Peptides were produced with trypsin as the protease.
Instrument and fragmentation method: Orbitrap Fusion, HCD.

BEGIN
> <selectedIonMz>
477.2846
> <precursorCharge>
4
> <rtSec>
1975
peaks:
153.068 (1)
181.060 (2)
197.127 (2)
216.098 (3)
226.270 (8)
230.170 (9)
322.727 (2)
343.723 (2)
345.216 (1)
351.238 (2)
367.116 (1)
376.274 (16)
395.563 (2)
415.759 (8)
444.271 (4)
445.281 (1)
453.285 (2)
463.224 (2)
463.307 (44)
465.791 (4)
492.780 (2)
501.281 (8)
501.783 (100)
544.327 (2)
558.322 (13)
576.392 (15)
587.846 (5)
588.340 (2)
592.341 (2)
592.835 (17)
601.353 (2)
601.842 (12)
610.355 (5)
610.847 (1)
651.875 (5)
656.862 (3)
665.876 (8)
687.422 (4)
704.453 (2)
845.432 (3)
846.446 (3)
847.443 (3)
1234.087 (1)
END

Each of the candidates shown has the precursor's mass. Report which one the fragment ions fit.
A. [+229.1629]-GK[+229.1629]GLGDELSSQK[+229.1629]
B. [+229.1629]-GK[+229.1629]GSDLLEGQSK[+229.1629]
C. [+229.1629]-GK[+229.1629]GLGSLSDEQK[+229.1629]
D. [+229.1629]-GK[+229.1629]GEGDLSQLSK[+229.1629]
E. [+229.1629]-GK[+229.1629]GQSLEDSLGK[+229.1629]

Choice D, [+229.1629]-GK[+229.1629]GEGDLSQLSK[+229.1629]. The counts of b and y ions that match are 4 for A, 4 for B, 3 for C, 12 for D and 3 for E.

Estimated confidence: confident
Fragment ions: 216.098 -> internal-SQ; 230.170 -> tag ion; 322.727 -> b(2)^2+; 343.723 -> y(4)-H2O^2+; 351.238 -> b(3)^2+; 376.274 -> y(1); 415.759 -> b(4)^2+; 444.271 -> b(5)^2+; 463.307 -> y(2); 492.780 -> b(6)-H2O^2+; 501.783 -> b(6)^2+; 544.327 -> internal-K[+229.1629]GE; 558.322 -> b(7)^2+; 576.392 -> y(3); 592.835 -> b(8)-H2O^2+; 601.353 -> internal-K[+229.1629]GEG; 601.842 -> b(8)^2+; 656.862 -> b(9)-H2O^2+; 665.876 -> b(9)^2+; 687.422 -> y(4)-NH3; 704.453 -> y(4)